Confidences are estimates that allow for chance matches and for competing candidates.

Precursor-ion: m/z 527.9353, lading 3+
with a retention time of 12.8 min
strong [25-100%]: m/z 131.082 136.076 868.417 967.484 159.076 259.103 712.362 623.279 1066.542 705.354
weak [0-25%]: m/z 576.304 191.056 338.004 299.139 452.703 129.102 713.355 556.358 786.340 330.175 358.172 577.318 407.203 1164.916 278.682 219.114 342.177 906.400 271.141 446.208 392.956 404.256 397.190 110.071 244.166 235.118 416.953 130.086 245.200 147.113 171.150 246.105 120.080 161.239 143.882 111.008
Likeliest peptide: SASGNVVVYEGDRTK
Confidence: high, 99%
Chemical formula: C66H108N20O25
Calculated mass: 1580.7794 Da
Mass error: +2.9 ppm
Explained intensity: 60%
Cleavages seen: 9 of 14
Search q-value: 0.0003
Neutral mass: 1580.784 Da
Residues the ladder does not order: S1-A2, G4-V6, G11-D12, R13-T14
Annotation: 129.102 [y1-H2O], 130.086 [y1-NH3], 131.082 [a2], 136.076 [Y immonium], 147.113 [y1], 159.076 [b2], 246.105 [b3], 259.103 [internal SGN], 271.141 [internal GNV], 358.172 [internal SGNV], 404.256 [y3], 576.304 [y5], 705.354 [y6], 712.362 [y13²⁺], 868.417 [y7], 967.484 [y8], 1066.542 [y9]

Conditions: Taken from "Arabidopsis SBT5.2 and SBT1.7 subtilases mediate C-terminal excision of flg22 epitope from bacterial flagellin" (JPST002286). The sample: organism: Arabidopsis thaliana; strain: Columbia; material: native 2D gel piece of submerged culture medium; genotype: wild type; medium: B5 liquid medium with 1% sucrose; extract: in-gel Lys-C/trypsin digest. Protease for the digest: trypsin. The fragmentation method was HCD, and the measurements were made on Q Exactive.